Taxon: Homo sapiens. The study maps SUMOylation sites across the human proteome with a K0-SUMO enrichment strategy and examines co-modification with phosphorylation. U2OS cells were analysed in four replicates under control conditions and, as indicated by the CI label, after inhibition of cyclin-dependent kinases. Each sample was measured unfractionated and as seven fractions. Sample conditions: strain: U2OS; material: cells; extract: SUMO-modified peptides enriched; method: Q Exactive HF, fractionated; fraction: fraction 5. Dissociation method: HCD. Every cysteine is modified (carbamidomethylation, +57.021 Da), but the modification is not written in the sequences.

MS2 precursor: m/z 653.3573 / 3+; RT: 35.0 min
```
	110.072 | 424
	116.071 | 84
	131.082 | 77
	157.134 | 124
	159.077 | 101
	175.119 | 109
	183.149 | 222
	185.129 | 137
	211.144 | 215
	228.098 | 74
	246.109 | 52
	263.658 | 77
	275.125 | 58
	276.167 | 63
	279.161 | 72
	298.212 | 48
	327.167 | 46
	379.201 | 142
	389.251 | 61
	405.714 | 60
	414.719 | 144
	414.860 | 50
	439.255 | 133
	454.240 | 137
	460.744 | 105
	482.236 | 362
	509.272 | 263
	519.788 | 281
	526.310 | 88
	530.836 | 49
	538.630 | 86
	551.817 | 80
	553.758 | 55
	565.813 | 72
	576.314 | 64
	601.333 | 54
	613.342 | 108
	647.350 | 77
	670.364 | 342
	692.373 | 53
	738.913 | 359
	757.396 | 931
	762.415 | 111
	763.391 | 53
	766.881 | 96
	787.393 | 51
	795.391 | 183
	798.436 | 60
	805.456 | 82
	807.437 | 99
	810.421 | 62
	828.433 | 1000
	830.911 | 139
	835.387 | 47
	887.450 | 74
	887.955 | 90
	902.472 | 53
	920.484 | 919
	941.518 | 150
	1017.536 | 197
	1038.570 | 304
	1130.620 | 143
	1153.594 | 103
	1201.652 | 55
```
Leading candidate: SASVHPLIDPLASGSHLTR
Match confidence: secure
Precursor mass error: +6.1 ppm
Protein: Atrophin-1 (ATN1, P54259)
Protein's organism: Homo sapiens
Measured neutral mass: 1957.050 Da
Residues whose order the peaks leave open: S1-A2, P6-L7
Labelled peaks:
828.43 → y8
757.40 → y7
920.48 → b9
110.07 → Imm-H
482.24 → b5
738.91 → y14 2+
670.36 → y6
1038.57 → y10
519.79 → y10 2+
509.27 → b10 2+
183.15 → internal-PL-CO
211.14 → internal-PL
1017.54 → b10
941.52 → y9
414.72 → y8 2+
1130.62 → b11
379.20 → y7 2+
185.13 → internal-LA
454.24 → a5
439.26 → internal-PLID
157.13 → internal-LA-CO
175.12 → y1
613.34 → y5
460.74 → b9 2+
1153.59 → y11
159.08 → b2
807.44 → y15 2+
526.31 → y4
805.46 → b8
647.35 → precursor-H2O 3+
131.08 → a2
263.66 → y4 2+
228.10 → b3-H2O
565.81 → b11 2+
276.17 → y2
810.42 → y8-H2O
389.25 → y3
405.71 → y8-H2O 2+
798.44 → y15-H2O 2+
1201.65 → b12
601.33 → b12 2+
692.37 → b7
902.47 → b9-H2O
246.11 → b3
327.17 → b4-H2O